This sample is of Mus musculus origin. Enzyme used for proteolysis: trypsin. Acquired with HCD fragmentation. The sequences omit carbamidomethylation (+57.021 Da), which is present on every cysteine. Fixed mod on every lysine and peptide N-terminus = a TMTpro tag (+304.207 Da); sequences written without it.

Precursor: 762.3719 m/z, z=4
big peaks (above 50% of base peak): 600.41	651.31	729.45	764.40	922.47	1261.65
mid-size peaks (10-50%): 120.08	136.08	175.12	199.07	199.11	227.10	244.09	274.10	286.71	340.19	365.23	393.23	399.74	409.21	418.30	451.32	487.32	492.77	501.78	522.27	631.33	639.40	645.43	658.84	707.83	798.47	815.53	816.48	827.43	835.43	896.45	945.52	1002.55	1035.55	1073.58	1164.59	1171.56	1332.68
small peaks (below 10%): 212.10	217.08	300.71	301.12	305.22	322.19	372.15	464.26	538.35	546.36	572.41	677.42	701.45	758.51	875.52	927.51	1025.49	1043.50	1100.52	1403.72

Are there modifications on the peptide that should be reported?
Yes (phosphorylation on S2).

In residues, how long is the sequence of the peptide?
Length: 26 residues.

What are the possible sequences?
LS[Phospho]LESEGANEGATAAPELSALEEAFR [0.99]

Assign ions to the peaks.
- 120.08: imm. F
- 175.12: y1
- 199.07: ES-H2O internal
- 199.11: PE-CO internal
- 217.08: ES internal
- 227.10: PE internal
- 244.09: NE internal
- 274.10: SEG internal
- 301.12: NEG internal
- 305.22: tag ion
- 322.19: y2
- 340.19: PEL internal
- 372.15: EGAN internal
- 393.23: y3
- 418.30: b1
- 487.32: b2-H3PO4
- 522.27: y4
- 600.41: b3-H3PO4
- 631.33: y11 2+
- 651.31: y5
- 729.45: b4-H3PO4
- 764.40: y6
- 816.48: b5-H3PO4
- 827.43: b4
- 835.43: y7
- 896.45: b5-H2O
- 922.47: y8
- 945.52: b6-H3PO4
- 1002.55: b7-H3PO4
- 1025.49: b6-H2O
- 1035.55: y9
- 1043.50: b6
- 1073.58: b8-H3PO4
- 1100.52: b7
- 1164.59: y10
- 1171.56: b8
- 1261.65: y11
- 1332.68: y12
- 1403.72: y13

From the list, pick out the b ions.
b1, b4, b6, b7 and b8.

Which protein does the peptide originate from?
Tubulin polymerization-promoting protein (Tppp, Q7TQD2), residues 30 to 55.

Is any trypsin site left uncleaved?
Zero.

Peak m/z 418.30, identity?
m/z 418.30 = b1; the first residue (L), charge 1+.